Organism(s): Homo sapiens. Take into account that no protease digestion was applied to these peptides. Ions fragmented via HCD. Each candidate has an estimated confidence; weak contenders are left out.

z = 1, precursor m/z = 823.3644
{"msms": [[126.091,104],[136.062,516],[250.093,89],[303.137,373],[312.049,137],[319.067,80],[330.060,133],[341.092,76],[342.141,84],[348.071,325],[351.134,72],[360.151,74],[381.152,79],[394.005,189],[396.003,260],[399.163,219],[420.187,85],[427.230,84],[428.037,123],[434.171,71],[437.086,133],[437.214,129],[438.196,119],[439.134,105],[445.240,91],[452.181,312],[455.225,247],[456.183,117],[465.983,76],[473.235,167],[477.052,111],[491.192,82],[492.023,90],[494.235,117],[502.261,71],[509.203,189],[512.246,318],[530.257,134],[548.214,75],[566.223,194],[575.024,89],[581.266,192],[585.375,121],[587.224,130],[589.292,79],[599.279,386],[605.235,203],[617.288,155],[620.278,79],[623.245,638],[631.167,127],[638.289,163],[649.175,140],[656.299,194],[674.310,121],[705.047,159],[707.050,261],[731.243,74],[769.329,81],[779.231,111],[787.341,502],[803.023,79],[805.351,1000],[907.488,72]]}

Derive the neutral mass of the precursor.
The value is 822.357 Da, the product of (m/z − 1.00728) and 1.

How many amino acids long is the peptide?
A total of 10 residues.

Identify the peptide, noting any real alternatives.
SLGGGTGSGM (prob. 0.99)

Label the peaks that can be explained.
y4 at 351.13 | y5-H2O at 434.17 | a6 at 445.24 | y5 at 452.18 | b6-H2O at 455.23 | b6 at 473.24 | y6-H2O at 491.19 | a7 at 502.26 | y6 at 509.20 | b7-H2O at 512.25 | b7 at 530.26 | y7-H2O at 548.21 | y7 at 566.22 | a8 at 589.29 | b8-H2O at 599.28 | y8-H2O at 605.24 | b8 at 617.29 | y8 at 623.25 | b9-H2O at 656.30 | b9 at 674.31 | prec-H2O at 805.35

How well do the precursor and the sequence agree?
Referenced to the computed m/z of 823.3614, the error is +3.6 ppm.